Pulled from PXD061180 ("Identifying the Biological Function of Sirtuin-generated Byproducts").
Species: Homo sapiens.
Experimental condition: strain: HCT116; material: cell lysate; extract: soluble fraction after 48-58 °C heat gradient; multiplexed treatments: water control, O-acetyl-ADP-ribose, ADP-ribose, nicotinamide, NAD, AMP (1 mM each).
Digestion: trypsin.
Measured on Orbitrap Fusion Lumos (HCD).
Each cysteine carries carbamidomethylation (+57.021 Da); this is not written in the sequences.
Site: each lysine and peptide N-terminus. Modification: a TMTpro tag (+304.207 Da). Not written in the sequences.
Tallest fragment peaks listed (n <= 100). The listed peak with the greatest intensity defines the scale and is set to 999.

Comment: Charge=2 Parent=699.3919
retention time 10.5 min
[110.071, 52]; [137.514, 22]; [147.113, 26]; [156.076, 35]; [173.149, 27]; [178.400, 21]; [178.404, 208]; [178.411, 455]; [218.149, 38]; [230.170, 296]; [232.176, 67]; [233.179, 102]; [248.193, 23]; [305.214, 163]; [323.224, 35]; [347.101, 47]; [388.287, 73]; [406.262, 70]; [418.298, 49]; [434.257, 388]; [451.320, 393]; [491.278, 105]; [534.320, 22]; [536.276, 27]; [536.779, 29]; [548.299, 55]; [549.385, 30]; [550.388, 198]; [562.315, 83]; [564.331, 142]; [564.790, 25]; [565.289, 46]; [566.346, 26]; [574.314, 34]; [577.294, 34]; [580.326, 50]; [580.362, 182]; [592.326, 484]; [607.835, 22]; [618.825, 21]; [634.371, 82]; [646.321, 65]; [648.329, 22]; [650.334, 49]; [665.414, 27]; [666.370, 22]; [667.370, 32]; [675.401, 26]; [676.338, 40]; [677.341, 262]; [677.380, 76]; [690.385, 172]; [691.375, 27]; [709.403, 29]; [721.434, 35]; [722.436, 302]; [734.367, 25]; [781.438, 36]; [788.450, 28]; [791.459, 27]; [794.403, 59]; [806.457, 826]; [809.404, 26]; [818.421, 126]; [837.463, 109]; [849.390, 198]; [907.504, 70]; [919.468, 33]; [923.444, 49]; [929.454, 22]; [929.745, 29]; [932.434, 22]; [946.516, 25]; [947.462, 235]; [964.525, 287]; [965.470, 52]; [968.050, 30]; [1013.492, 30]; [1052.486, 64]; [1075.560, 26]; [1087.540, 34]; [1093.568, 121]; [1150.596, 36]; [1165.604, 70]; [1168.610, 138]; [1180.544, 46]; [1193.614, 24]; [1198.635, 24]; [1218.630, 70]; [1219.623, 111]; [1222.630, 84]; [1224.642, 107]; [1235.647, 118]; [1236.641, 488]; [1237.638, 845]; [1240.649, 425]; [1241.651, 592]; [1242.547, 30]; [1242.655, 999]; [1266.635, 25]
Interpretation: EGTPEEK [near certain, 99%]
Chemical formula: C48[13C]14H102N10[15N]4O21
Bonds covered: 6 of 6
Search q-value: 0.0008
Protein's organism: Homo sapiens
Measured neutral mass: 1396.769 Da
Order not fixed by the main ion series: none
Marked peaks:
305.214  tag ion
406.262  a(1)
434.257  b(1)
451.320  y(1)
491.278  b(2)
564.331  a(3)
574.314  b(3)-H2O
580.362  y(2)
592.326  b(3)
690.385  prec-H2O^2+
709.403  y(3)
788.450  y(4)-H2O
806.457  y(4)
818.421  b(5)
907.504  y(5)
919.468  a(6)
929.454  b(6)-H2O
946.516  y(6)-H2O
947.462  b(6)
964.525  y(6)